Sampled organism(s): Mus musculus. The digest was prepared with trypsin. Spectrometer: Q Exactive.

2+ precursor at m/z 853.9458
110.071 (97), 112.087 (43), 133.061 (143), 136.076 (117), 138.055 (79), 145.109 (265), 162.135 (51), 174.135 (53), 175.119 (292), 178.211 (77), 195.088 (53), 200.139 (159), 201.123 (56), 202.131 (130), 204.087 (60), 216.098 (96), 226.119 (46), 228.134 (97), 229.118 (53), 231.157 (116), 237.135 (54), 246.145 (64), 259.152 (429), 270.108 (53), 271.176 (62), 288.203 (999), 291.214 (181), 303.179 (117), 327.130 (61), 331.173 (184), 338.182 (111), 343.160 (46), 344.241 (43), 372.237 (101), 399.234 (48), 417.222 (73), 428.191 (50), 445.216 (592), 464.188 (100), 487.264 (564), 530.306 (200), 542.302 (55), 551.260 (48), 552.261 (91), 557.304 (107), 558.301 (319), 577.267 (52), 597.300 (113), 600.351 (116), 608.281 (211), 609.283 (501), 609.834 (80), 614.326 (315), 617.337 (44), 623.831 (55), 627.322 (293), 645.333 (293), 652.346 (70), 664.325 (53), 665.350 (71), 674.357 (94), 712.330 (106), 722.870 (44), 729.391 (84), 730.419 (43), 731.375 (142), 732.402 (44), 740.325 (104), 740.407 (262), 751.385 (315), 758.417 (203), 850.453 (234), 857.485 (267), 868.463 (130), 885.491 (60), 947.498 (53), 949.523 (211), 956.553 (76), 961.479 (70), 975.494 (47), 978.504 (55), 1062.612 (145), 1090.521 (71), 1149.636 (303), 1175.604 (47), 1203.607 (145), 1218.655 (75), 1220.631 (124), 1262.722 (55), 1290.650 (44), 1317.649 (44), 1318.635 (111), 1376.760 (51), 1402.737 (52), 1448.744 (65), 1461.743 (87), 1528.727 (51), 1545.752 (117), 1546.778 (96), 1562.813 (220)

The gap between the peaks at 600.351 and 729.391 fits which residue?
The two peaks differ by 129.040; this matches glutamate (E), residue mass 129.043.

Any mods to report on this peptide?
The answer is yes: an iTRAQ 4-plex tag on the N-terminus.

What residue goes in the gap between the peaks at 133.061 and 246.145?
The gap is 113.084, which matches leucine or isoleucine (L/I), residue mass 113.084.

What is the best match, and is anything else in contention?
[+144.1021]-NLDIERPTYTNLN [99%]

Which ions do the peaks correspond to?
| m/z | ion |
|---|---|
| 112.087 | imm R-NH3 |
| 133.061 | y1 |
| 136.076 | imm Y |
| 145.109 | whole tag |
| 228.134 | y2-H2O |
| 229.118 | y2-NH3 |
| 231.157 | a1 |
| 246.145 | y2 |
| 259.152 | b1 |
| 343.160 | y3-NH3 |
| 344.241 | a2 |
| 372.237 | b2 |
| 399.234 | int IER |
| 487.264 | b3 |
| 542.302 | b8++ |
| 577.267 | int PTYTN |
| 600.351 | b4 |
| 623.831 | b9++ |
| 665.350 | b10-H2O++ |
| 674.357 | b10++ |
| 722.870 | b11-NH3++ |
| 729.391 | b5 |
| 731.375 | b11++ |
| 868.463 | b6-NH3 |
| 885.491 | b6 |
| 961.479 | y8-NH3 |
| 978.504 | y8 |
| 1090.521 | y9-NH3 |
| 1203.607 | y10-NH3 |
| 1220.631 | y10 |
| 1317.649 | y11-H2O |
| 1318.635 | y11-NH3 |
| 1448.744 | y12 |
| 1461.743 | b11 |